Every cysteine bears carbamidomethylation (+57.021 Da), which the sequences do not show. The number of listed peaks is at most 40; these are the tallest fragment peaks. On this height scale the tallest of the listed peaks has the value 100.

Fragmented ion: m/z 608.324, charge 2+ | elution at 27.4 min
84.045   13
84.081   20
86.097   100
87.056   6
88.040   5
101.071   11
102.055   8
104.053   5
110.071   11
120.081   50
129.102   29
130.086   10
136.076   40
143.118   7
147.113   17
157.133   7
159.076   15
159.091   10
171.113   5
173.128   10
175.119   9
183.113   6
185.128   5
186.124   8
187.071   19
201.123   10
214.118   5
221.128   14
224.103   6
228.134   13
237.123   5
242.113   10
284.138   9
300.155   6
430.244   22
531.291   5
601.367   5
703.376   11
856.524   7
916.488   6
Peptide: N[+0.9840]ALNVTATPWK - very high, 98%
PTMs: deamidation on N1; Formula: C55H86N14O17; Share of listed intensity explained: 63%; Bonds covered: 6 of 10; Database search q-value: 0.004
What each peak is:
m/z 84.081: immonium K-NH3
m/z 86.097: immonium L/I
m/z 87.056: immonium N
m/z 88.040: a1
m/z 129.102: y1-H2O
m/z 130.086: y1-NH3
m/z 147.113: y1
m/z 157.133: int(AL-CO)
m/z 159.076: a2
m/z 159.091: immonium W
m/z 173.128: int(VT-CO)
m/z 183.113: int(VT-H2O)
m/z 185.128: int(AL)
m/z 186.124: int(NV-CO)
m/z 187.071: b2
m/z 201.123: int(VT)
m/z 214.118: int(NV)
m/z 228.134: int(LN)
m/z 284.138: int(PW)
m/z 300.155: b3
m/z 430.244: y3
m/z 531.291: y4
m/z 703.376: y6
m/z 916.488: y8

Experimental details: Cleavage enzyme: trypsin. Instrument: Q Exactive (fragmentation by HCD).